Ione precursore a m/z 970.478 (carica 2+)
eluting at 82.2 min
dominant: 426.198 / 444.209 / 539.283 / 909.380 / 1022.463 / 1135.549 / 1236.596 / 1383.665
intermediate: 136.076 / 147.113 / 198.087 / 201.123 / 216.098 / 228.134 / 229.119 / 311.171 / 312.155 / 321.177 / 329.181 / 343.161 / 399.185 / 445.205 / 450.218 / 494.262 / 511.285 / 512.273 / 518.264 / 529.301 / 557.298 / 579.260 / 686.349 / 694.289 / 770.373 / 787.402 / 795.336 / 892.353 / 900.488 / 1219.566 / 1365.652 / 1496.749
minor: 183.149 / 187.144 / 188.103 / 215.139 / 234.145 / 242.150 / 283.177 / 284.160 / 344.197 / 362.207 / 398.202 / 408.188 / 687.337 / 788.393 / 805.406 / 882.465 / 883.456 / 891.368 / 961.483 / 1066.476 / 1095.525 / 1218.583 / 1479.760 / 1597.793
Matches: {"DLNTIFTLINTDEESSK": "99%"}
Explained intensity: 86%; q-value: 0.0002; Source protein: NADPH--cytochrome P450 reductase (PSYICH_LOCUS1634, A0A9P0CGC0); Location: 363-379; Protein's organism: Psylliodes chrysocephalus; Precursor neutral mass: 1938.941 Da
Fragment ions: y1+ 147.113, int. TI-CO 187.144, int. NT-CO 188.103, int. NT-H2O 198.087, a2+ 201.123, int. TI 215.139, int. NT 216.098, int. LN 228.134, b2+ 229.119, y2+ 234.145, int. LNT-H2O 311.171, y3+ 321.177, int. LNT 329.181, b3+ 343.161, int. TIF-H2O 344.197, int. TIF 362.207, b4-H2O+ 426.198, b4+ 444.209, y4+ 450.218, a5+ 529.301, b5-H2O+ 539.283, b5+ 557.298, y5+ 579.260, b6-H2O+ 686.349, b6-NH3+ 687.337, y6+ 694.289, b7-H2O+ 787.402, y7+ 795.336, b7+ 805.406, y8-H2O+ 891.368, y8-NH3+ 892.353, b8-H2O+ 900.488, y8+ 909.380, y9+ 1022.463, y10+ 1135.549, y11-H2O+ 1218.583, y11-NH3+ 1219.566, y11+ 1236.596, y12-H2O+ 1365.652, y12+ 1383.665, y13+ 1496.749, y14+ 1597.793

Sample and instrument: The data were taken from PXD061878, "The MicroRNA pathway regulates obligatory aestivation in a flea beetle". Sample origin: Psylliodes chrysocephalus. Conditions of this sample: material: whole body, adult females (pool of 4). Digestion of the proteins employed trypsin. Peptides were fragmented with HCD and the spectra were recorded on Q Exactive.